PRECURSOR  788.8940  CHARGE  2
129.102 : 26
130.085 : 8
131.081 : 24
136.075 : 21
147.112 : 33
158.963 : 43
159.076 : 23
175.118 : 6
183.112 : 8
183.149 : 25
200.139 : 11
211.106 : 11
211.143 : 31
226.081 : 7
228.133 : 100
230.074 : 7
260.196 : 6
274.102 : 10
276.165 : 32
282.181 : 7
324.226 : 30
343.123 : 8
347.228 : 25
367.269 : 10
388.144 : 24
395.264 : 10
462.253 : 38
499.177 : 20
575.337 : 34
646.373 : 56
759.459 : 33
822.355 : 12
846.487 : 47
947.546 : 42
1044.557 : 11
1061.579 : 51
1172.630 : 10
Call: SADNQNTSLALDSLK
Probability correct: 0.99
Other candidates: n/a
Chemical formula: C64H109N19O27
Error: -0.4 ppm
Share of listed intensity explained: 53%
Bonds covered: 12 of 14
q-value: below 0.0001
Source protein: Vacuolar membrane-associated protein IML1 (IML1, P47170)
Position in protein: 680-694
Measured neutral mass: 1575.773 Da
Order taken from the database: S1-A2, N6-T7
Peak labels: 147.112 (y1) | 260.196 (y2) | 347.228 (y3) | 462.253 (y4) | 575.337 (y5) | 646.373 (y6) | 759.459 (y7) | 846.487 (y8) | 1061.579 (y10) | 159.076 (b2) | 274.102 (b3) | 388.144 (b4) | 129.102 (y1-H2O) | 130.085 (y1-NH3) | 1044.557 (y10-NH3) | 499.177 (b5-NH3) | 131.081 (a2) | 230.074 (DN internal)

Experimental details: Taxon: Saccharomyces cerevisiae. Sample conditions: material: whole cell lysate, affinity pulldown eluate; medium: YPD; time: mid-exponential phase. The proteins were cleaved with trypsin. Analysis was carried out on Q Exactive.